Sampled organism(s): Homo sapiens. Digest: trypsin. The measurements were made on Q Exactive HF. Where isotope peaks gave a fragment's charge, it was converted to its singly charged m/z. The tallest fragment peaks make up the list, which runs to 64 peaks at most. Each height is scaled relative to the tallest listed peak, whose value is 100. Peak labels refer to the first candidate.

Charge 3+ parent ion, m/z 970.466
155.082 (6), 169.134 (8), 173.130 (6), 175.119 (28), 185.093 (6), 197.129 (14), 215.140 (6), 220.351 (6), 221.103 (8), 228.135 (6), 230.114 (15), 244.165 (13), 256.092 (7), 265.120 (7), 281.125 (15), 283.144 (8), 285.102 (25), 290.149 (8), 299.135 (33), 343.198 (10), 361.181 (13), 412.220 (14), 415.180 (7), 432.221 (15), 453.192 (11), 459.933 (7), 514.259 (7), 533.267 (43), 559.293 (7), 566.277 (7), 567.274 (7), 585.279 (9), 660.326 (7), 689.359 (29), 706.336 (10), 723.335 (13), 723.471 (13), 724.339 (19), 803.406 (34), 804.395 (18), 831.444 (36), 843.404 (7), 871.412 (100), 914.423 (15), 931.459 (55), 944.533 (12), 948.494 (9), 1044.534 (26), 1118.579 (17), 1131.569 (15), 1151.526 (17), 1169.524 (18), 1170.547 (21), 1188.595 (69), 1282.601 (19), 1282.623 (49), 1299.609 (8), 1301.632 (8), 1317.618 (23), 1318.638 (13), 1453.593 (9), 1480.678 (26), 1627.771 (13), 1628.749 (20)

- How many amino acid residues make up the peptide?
  Length: 27 residues.

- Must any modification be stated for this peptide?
  Yes, the peptide has oxidation on M1.

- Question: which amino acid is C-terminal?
  That is arginine (R).

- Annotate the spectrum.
  175.119 = y1 +R, 290.149 = y2 +D, 361.181 = y3 +A, 432.221 = y4 +A, 533.267 = y5 +T, 689.359 = y7 +GV, 803.406 = y8 +N, 931.459 = y9 +Q, 1044.534 = y10 +L, 1131.569 = y11 +S, 1188.595 = y12 +G, 1317.618 = y13 +E, 1480.678 = y14 +Y, 1627.771 = y15 +F, 285.102 = b2 +M(ox)H, 453.192 = b4 +PA, 566.277 = b5 +L, 724.339 = b7 +SA, 871.412 = b8 +F, 1169.524 = b11 +PSN, 585.279 = b11 2+, 1282.623 = b12 +I, 914.423 = y9-NH3, 514.259 = y10-NH3 2+, 1299.609 = y13-H2O, 221.103 = b2-CH4SO, 706.336 = b7-H2O, 1151.526 = b11-H2O, 1301.632 = b25-H2O 2+, 185.093 = internal PS, 228.135 = internal NI, 281.125 = internal PSN-H2O, 299.135 = internal PSN, 343.198 = internal ALSA, 412.220 = internal PSNI

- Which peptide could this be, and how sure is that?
  M(ox)HPALSAFPSNIFYEGSLQNGVTAADR, 99%

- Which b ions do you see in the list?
  b2, b4, b5, b7, b8, b11 and b12.

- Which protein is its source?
  Regulator of nonsense transcripts 1 (UPF1, Q92900), residues 715 to 741.

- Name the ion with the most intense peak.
  At m/z 871.412: b8, corresponding to the first 8 residues (MHPALSAF), charge 1+.

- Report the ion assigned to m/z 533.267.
  Assignment for m/z 533.267: y5, i.e. the last 5 residues (TAADR), charge 1+.